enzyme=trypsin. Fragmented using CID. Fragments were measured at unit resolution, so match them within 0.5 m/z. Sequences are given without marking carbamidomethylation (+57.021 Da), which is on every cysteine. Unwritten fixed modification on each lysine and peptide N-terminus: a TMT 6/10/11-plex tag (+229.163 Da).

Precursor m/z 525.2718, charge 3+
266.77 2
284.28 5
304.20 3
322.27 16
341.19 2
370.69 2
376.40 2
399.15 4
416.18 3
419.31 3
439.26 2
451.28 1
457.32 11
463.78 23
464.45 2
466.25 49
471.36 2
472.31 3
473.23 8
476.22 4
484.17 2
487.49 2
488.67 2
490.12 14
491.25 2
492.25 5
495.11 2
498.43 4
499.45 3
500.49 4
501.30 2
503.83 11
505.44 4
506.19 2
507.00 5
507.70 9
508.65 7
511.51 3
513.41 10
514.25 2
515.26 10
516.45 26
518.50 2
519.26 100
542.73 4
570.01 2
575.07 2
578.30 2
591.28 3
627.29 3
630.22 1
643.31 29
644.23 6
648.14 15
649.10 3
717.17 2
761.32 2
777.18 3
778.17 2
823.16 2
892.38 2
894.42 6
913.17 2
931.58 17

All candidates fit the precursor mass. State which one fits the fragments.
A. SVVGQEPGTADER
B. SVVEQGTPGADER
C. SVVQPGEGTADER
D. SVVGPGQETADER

Result: C, SVVQPGEGTADER. Tally of matched b and y ions: 8 for A, 7 for B, 11 for C and 7 for D.

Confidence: very high
Ions assigned: 304.20: y2; 490.12: y4; 591.28: y5; 648.14: y6; 777.18: y7; 466.25: y9 2+; 416.18: b2; 515.26: b3; 643.31: b4; 322.27: b4 2+; 463.78: b7 2+; 492.25: b8 2+; 542.73: b9 2+; 457.32: y9-H2O 2+; 519.26: precursor-H2O 3+; 491.25: y4 iso1; 644.23: b4 iso1; 649.10: y6 iso1; 778.17: y7 iso1